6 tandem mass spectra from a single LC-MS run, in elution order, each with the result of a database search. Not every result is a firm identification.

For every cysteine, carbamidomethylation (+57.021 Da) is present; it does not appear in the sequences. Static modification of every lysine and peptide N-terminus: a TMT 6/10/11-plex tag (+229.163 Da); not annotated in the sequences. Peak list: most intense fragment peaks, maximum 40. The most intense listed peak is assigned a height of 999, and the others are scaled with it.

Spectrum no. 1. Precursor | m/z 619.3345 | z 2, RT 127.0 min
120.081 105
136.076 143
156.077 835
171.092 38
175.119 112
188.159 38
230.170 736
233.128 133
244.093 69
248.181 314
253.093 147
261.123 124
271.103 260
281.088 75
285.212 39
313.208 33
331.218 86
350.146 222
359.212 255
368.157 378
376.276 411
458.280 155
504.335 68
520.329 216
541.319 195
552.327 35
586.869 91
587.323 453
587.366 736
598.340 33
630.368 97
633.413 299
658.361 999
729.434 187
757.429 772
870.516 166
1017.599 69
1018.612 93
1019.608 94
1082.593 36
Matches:
#1 EVEAVIPDH, very high
Modifications: only the fixed ones | Matched intensity: 62% | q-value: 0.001 | Species: Homo sapiens
Fragment matches: 156.08: y1, 230.17: cleaved tag, 253.09: y2-H2O, 271.10: y2, 331.22: a1, 350.15: y3-H2O, 359.21: b1, 368.16: y3, 458.28: b2, 587.32: b3, 630.37: a4, 658.36: b4, 729.43: a5, 757.43: b5, 870.52: b6, 1082.59: b8

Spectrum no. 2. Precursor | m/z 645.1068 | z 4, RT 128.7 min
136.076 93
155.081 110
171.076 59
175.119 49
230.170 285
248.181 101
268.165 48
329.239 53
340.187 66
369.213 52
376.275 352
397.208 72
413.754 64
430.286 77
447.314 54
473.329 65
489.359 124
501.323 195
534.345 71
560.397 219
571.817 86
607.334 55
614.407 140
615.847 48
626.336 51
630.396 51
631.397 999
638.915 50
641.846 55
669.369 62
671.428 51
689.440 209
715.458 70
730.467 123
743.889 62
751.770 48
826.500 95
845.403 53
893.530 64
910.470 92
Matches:
#1 VTALTQM[Oxidation]ESACVTIHEALK selected as M+1, high
Modifications: oxidation on M7 | Matched intensity: 43% | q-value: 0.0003 | Species: Homo sapiens
Fragment matches: 230.17: cleaved tag, 329.24: b1, 376.28: y1, 413.75: y5++, 430.29: b2, 473.33: a3, 489.36: y2, 501.32: b3, 560.40: y3, 614.41: b4, 671.43: y4-H2O, 689.44: y4, 715.46: b5, 826.50: y5

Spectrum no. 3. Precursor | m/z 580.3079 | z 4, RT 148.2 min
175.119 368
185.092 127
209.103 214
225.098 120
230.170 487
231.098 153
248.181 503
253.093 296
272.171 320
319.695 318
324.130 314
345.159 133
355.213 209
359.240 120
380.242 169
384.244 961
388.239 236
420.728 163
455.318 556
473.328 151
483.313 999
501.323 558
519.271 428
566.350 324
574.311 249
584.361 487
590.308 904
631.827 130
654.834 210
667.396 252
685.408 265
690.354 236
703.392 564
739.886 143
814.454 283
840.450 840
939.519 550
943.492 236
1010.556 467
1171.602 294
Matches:
#1 PGVTTEEIDHAVHLACIAR, very high
Modifications: only the fixed ones | Matched intensity: 82% | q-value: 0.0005 | Species: Homo sapiens
Fragment matches: 175.12: y1, 209.10: HA internal, 225.10: DH-CO internal, 230.17: cleaved tag, 231.10: TE internal, 253.09: DH internal, 324.13: DHA internal, 345.16: LAC internal, 359.24: y3, 384.24: b2, 420.73: y7++, 455.32: a3, 483.31: b3, 519.27: y4, 566.35: b4-H2O, 574.31: y10++, 584.36: b4, 590.31: y5, 631.83: y11++, 654.83: b10++, 667.40: b5-H2O, 685.41: b5, 690.35: b11++, 703.39: y6, 739.89: b12++, 814.45: b6, 840.45: y7, 939.52: y8, 943.49: b7, 1010.56: y9, 1171.60: b9

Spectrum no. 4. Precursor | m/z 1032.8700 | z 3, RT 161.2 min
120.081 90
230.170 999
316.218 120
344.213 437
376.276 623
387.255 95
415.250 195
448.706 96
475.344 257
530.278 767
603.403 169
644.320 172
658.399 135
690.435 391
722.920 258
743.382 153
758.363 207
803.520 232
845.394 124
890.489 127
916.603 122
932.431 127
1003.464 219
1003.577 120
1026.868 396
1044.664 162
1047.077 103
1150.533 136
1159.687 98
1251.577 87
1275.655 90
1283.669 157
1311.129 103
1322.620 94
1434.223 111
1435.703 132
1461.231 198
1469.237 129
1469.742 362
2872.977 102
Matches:
#1 NADNNSSAFTALSEERDQLLSQVK selected as M+1, very high
Modifications: only the fixed ones | Matched intensity: 83% | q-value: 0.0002 | Species: Homo sapiens
Fragment matches: 120.08: imm F, 230.17: cleaved tag, 316.22: a1, 344.21: b1, 376.28: y1, 387.26: a2, 415.25: b2, 475.34: y2, 530.28: b3, 603.40: y3, 644.32: b4, 658.40: y9++, 690.44: y4, 722.92: y10++, 758.36: b5, 803.52: y5, 845.39: b6, 916.60: y6, 932.43: b7, 1003.46: b8, 1026.87: parent-NH3+++, 1044.66: y7, 1047.08: y16++, 1150.53: b9, 1159.69: y8, 1251.58: b10, 1283.67: y21++, 1311.13: b22++, 1322.62: b11, 1435.70: b12

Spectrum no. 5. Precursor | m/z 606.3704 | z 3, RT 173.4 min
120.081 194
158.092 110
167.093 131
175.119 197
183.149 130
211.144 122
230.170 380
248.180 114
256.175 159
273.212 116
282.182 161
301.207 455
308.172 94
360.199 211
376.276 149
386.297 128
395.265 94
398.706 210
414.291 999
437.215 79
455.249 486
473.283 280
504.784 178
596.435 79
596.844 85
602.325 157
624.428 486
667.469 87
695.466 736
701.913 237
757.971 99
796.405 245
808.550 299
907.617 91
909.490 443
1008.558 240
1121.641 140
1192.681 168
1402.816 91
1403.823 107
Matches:
#1 AIP[Oxidation]GKRSAVVMGR selected as M+1, very low
#2 AIPGKRSAVVM[Oxidation]GR selected as M+1, very low
Too few site-determining ions to place the modification firmly.
Fragment matches for the leading candidate: 158.09: y1-NH3, 175.12: y1, 230.17: cleaved tag, 273.21: a1, 301.21: b1, 308.17: y6-NH3++, 360.20: y7++, 386.30: a2, 414.29: b2, 701.91: y11++, 1402.82: y11, 1403.82: y11 isotope

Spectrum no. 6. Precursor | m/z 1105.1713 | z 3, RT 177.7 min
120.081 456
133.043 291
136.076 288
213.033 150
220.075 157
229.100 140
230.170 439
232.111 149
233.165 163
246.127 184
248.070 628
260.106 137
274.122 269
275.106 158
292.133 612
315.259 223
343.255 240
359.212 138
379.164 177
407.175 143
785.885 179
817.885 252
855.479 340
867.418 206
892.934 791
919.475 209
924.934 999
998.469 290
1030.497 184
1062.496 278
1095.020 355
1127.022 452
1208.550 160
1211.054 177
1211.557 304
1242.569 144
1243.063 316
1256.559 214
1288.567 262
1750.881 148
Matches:
#1 LM[Oxidation]SNLDSNRDNEVDFQEYCVFLSCI, very high
Modifications: oxidation on M2 | Matched intensity: 67% | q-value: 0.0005 | Species: Homo sapiens
Fragment matches: 120.08: imm F, 133.04: imm C(cam), 136.08: imm Y, 220.08: SC-CO internal, 230.17: cleaved tag, 232.11: CV-CO internal, 248.07: SC internal, 260.11: CV internal, 274.12: y2-H2O, 292.13: y2, 315.26: a1, 343.26: b1, 379.16: y3, 407.18: CVF internal, 817.89: b12++, 855.48: b6-CH4SO, 867.42: b13++, 919.48: b6, 924.93: b14++, 998.47: b15++, 1062.50: b16++, 1127.02: b17++, 1208.55: b18++, 1288.57: b19++

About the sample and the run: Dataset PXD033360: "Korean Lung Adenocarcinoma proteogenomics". Taxonomy: Homo sapiens. The sample: material: lung tissue; clinical group: never-smoker lung adenocarcinoma without EGFR or ALK alteration; extract: tryptic peptides, high-pH reversed-phase fraction, global proteome; fraction: 8. The proteins underwent trypsin digestion. The fragmentation method was HCD, and the measurements were made on Q Exactive.